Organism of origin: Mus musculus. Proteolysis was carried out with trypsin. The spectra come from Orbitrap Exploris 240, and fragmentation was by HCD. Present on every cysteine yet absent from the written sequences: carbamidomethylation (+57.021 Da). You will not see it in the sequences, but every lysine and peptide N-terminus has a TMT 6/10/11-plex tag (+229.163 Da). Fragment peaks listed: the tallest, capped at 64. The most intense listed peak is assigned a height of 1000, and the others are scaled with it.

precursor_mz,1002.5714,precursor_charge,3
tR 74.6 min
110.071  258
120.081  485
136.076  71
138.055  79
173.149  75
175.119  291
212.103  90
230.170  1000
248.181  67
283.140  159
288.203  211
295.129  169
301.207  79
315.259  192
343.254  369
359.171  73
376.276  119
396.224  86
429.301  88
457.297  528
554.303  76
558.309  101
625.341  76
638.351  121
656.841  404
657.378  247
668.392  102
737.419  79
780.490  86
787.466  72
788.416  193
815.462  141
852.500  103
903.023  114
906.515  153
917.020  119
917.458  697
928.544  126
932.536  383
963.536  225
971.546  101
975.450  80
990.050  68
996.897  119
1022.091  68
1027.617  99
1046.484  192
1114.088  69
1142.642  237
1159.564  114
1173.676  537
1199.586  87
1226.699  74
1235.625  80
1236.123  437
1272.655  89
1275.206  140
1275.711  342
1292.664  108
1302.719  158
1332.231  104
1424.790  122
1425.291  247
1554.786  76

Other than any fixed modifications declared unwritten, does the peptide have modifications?
Modifications to report: none.

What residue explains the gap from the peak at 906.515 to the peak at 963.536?
It works out to 57.021, which fits glycine (G) (residue mass 57.021).

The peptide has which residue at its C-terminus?
Arginine, symbol R.

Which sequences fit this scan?
LNPNFLVDFGKEPLGPALAHELR (0.99)

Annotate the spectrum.
ion	m/z
imm H	110.07
imm F	120.08
y1	175.12
int(NP)	212.10
tag ion	230.17
y2	288.20
a1	315.26
b1	343.25
int(PNF)	359.17
a2	429.30
b2	457.30
y4	554.30
y5	625.34
b4	668.39
a5	787.47
b5	815.46
b11^2	852.50
y8	906.52
b12^2	917.02
b6	928.54
y15^2	932.54
y9	963.54
y16^2	990.05
p-NH3^3	996.90
b14^2	1022.09
b7	1027.62
b8	1142.64
y11	1173.68
b19^2	1226.70
y21^2	1275.21
y21^2 isotope	1275.71
y12	1302.72
y22^2	1332.23

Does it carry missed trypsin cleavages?
Yes: after K11 (1 in all).

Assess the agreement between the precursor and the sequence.
Referenced to the computed m/z of 1002.5707, the error is +0.7 ppm.

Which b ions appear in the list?
b1, b2, b4, b5, b6, b7, b8, b11, b12, b14 and b19.

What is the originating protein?
Selenium-binding protein 2 (Selenbp2, Q63836), residues 438 to 460; number of other genes with the same peptide: 1.